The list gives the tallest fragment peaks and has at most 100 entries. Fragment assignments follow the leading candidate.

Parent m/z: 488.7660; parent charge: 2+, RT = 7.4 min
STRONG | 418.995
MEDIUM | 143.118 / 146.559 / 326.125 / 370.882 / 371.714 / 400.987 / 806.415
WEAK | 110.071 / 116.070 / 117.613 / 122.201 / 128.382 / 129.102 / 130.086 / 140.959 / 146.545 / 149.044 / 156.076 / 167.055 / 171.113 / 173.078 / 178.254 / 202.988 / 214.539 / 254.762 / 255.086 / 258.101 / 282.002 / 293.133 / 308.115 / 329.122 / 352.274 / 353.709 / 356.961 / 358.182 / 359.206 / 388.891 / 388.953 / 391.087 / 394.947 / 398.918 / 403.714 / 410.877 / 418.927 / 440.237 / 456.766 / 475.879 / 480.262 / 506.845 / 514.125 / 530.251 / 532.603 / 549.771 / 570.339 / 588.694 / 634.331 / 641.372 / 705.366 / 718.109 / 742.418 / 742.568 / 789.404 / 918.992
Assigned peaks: 116.070 y1, 359.206 y3, 634.331 y5, 806.415 y7, 403.714 y7(2+), 171.113 b2, 705.366 b7, 570.339 y5-CH4SO, 641.372 y6-CH4SO, 742.418 y7-CH4SO, 789.404 y7-NH3, 371.714 y7-CH4SO(2+), 143.118 a2, 456.766 precursor-CH4SO(2+), 480.262 precursor-NH3(2+)
Peptide matches:
  AVTAM(ox)KSRP	probable, 95%
Modifications: oxidation on M5
Molecular formula: C40H73N13O13S
Theoretical neutral mass: 975.5172 Da
Matched intensity: 24%
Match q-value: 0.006
Source protein: HIG1 domain family member 2A, mitochondrial (HIGD2A, Q9BW72)
Location: 98-106
Species: Homo sapiens
Observed mass: 975.517 Da
Order taken from the database: A1-V2, T3-A4, M5-K6

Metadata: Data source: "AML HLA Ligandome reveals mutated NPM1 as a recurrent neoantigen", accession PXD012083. Taxonomy: Homo sapiens. Sample details: clinical group: acute myeloid leukemia; extract: HLA-bound peptides (immunoprecipitation). No protease was added before measurement. Note that fragmentation was by HCD.